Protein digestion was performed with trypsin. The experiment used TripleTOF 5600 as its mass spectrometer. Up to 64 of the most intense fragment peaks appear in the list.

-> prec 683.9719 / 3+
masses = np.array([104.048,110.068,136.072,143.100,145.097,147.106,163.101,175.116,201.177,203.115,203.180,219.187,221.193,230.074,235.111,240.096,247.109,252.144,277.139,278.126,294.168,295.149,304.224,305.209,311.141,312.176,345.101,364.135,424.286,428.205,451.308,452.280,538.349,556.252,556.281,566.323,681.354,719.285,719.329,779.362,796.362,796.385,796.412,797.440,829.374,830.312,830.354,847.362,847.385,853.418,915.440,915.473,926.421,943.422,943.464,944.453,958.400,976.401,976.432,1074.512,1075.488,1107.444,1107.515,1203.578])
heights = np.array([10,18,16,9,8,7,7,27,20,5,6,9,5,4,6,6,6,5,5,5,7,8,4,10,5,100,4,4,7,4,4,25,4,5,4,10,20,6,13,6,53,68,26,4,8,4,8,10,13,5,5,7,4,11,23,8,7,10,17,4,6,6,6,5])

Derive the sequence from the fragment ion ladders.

The precursor at m/z 683.9719 with charge 3+ has a neutral mass of 2048.894 Da.

Beginning at water plus a proton (19.018), read the y ions from the C-terminus:
y1 175.116: +156.098 = R
y2 312.176: +137.060 = H
y4 556.252: +244.076 = a mass that would fit D + E, or M(+15.99) + P
y6 847.362: +291.110 = a mass that would fit Q + Y
y7 976.401: +129.039 = E
y8 1107.444: +131.043 = M
Subtract the last y ion from the whole peptide (MH+): 942.46 = a gap, not read here

Starting from a proton (1.007), the b series reads from the N-terminus:
b1 452.280: +451.273 = F with the terminal +304.21
b2 566.323: +114.043 = N
b3 681.354: +115.031 = D
b4 796.385: +115.031 = D
b5 943.464: +147.079 = F

Combined: [iTRAQ8plex]-FNDDFME[gap 291.110][gap 244.076]HR. These steps give only the mass of each gap.

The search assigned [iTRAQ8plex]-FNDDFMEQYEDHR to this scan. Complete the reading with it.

291.110: QY, 291.122 by calculation
244.076: ED, 244.070 by calculation
Whole peptide: calculated 2048.884 Da, measured 2048.894.

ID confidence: confident, 99%
Explained peaks:
175.116	y_1
312.176	y_2
556.252	y_4
847.362	y_6
976.401	y_7
1107.444	y_8
452.280	b_1
566.323	b_2
681.354	b_3
796.385	b_4
943.464	b_5
294.168	y_2-18
295.149	y_2-17
829.374	y_6-18
830.354	y_6-17
958.400	y_7-18
779.362	b_4-17
926.421	b_5-17
424.286	a_1
345.101	internal-NDD
110.068	imm(H)
305.209	cleaved tag